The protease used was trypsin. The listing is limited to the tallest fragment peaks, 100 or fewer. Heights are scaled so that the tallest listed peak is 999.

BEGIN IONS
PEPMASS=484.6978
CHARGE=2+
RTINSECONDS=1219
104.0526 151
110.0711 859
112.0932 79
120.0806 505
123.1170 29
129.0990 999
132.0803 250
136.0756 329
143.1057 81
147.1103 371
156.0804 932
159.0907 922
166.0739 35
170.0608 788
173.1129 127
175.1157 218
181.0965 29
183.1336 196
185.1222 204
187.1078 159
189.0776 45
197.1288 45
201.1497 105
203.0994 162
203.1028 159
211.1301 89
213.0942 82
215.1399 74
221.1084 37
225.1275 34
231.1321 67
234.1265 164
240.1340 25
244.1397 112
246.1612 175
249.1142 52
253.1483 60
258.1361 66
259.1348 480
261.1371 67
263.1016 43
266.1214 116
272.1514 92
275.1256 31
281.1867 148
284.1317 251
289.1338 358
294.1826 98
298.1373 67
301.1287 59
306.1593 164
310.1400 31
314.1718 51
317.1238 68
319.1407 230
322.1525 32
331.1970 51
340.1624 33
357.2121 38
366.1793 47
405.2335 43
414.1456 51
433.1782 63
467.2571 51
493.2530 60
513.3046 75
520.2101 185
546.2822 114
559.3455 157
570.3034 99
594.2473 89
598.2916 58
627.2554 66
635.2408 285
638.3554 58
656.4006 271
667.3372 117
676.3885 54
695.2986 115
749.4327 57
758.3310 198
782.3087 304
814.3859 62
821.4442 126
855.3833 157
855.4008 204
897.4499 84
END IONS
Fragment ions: {"319.1407": "y2", "433.1782": "y3", "520.2101": "y4", "635.2408": "y5", "782.3087": "y6", "301.1287": "y2-H2O", "306.1593": "a2", "110.0711": "H immonium", "120.0806": "F immonium", "136.0756": "Y immonium", "159.0907": "W immonium"}
Putative peptide: WFDSNYH - fairly high, 90%
Chemical formula: C46H53N11O13 | Monoisotopic mass: 967.3824 Da | Precursor mass error: -1.4 ppm | Precursor neutral mass: 967.381 Da | Termini: one end was not made by the enzyme